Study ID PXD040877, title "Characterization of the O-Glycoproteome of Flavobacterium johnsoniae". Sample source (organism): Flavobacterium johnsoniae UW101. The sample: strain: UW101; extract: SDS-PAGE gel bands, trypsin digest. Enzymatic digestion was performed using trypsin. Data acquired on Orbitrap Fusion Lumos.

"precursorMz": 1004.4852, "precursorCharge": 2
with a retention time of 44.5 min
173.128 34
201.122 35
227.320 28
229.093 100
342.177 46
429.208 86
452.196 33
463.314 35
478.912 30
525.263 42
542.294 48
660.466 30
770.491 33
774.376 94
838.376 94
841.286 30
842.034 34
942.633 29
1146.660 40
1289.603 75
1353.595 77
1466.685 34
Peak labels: 838.376 [y7], 1353.595 [y12], 1466.685 [y13 +I], 201.122 [b2 +SL], 429.208 [b4 +NN], 542.294 [b5 +I], 774.376 [y7-CH4SO], 1289.603 [y12-CH4SO], 525.263 [b5-NH3], 173.128 [a2], 229.093 [internal-NN], 342.177 [internal-LNN]
Hits:
- SLNNIIGLTDEPNEM[Oxidation]FGK (probable, 90%)
Modifications: oxidation on M15; Monoisotopic mass: 2006.9619 Da; Matched intensity: 70%; From protein: Tyrosine--tRNA ligase (Fjoh_3386, A5FEG7); Position in protein: 230-247; Protein's organism: Flavobacterium johnsoniae